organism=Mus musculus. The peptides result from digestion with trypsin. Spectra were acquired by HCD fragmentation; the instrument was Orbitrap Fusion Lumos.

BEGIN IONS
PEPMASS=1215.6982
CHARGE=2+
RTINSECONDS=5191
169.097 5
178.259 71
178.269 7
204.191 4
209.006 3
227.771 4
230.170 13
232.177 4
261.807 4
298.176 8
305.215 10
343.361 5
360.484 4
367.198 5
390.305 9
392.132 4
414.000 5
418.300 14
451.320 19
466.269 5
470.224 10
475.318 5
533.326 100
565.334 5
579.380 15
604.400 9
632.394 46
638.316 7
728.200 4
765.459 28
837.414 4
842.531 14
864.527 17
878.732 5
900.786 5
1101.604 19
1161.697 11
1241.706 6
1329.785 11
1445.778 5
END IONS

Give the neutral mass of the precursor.
Applying (m/z − 1.00728) × 2 yields 2429.382 Da.

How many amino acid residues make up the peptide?
The peptide is 17 residues long.

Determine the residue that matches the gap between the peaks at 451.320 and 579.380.
With a residue mass of 128.059, glutamine (Q) matches the gap of 128.060.

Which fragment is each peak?
internal PA = 169.097; internal PIS = 298.176; tag ion = 305.215; internal PAPT = 367.198; a1+ = 390.305; b1+ = 418.300; y1+ = 451.320; internal PAPTV = 466.269; internal PISGD = 470.224; b2+ = 533.326; internal PAPTVV = 565.334; y2+ = 579.380; a3+ = 604.400; b3+ = 632.394; y3+ = 765.459; b5+ = 842.531; y4+ = 864.527; b8+ = 1101.604; y7+ = 1161.697; y9+ = 1329.785

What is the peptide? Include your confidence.
1. (tmtpro)-LDVPISGDPAPTVVWQK(tmtpro): firm